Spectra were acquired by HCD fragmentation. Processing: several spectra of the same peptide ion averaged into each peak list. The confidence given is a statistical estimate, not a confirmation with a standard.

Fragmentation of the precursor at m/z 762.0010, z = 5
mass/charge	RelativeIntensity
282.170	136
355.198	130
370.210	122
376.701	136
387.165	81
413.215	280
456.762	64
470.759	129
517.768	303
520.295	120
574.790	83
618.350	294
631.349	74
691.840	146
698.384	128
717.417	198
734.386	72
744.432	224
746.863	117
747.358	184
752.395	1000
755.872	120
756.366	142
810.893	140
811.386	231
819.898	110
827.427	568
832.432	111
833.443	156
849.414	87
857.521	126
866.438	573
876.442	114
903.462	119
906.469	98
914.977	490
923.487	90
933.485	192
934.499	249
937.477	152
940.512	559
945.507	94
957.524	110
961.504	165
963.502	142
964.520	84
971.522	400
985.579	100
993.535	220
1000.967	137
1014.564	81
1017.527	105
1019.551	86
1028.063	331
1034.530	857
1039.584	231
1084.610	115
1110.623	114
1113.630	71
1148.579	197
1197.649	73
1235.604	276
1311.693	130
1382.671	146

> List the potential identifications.
- GAIQKAEEIVASNPEKYLLLQQFSNPANPEIHEK (99%)

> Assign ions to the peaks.
int PEK (355.20) | b4 (370.21) | y6(2+) (376.70) | y3 (413.22) | b9(2+) (470.76) | y9(2+) (517.77) | b10(2+) (520.30) | y10(2+) (574.79) | int PEKYL (631.35) | y12(2+) (691.84) | b7 (698.38) | y6-H2O (734.39) | int PEKYLL (744.43) | y13-H2O(2+) (746.86) | y13-NH3(2+) (747.36) | y6 (752.40) | y13(2+) (755.87) | y13(2+) M+1 (756.37) | y14-H2O(2+) (810.89) | y14-NH3(2+) (811.39) | y14(2+) (819.90) | b8 (827.43) | y21(3+) (832.43) | b16(2+) (833.44) | y7-NH3 (849.41) | y7 (866.44) | y15(2+) (876.44) | b17-NH3(2+) (906.47) | b17(2+) (914.98) | b9-NH3 (923.49) | y8 (937.48) | b9 (940.51) | b18(2+) (971.52) | b19-NH3(2+) (1019.55) | b19(2+) (1028.06) | y9 (1034.53) | b10 (1039.58) | b20(2+) (1084.61) | b11 (1110.62) | y10 (1148.58) | b12 (1197.65) | y11 (1235.60) | b13 (1311.69) | y12 (1382.67)

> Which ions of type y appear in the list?
y3, y6, y7, y8, y9, y10, y11, y12, y13, y14, y15 and y21.

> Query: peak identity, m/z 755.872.
m/z 755.872 is assigned as y13(2+), that is, the last 13 residues (QFSNPANPEIHEK), charge 2+.

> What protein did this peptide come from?
Cysteine synthase A (cysK, P0ABK5), residues 122 to 155.

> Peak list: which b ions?
b4, b7, b8, b9, b10, b11, b12, b13, b16, b17, b18, b19 and b20.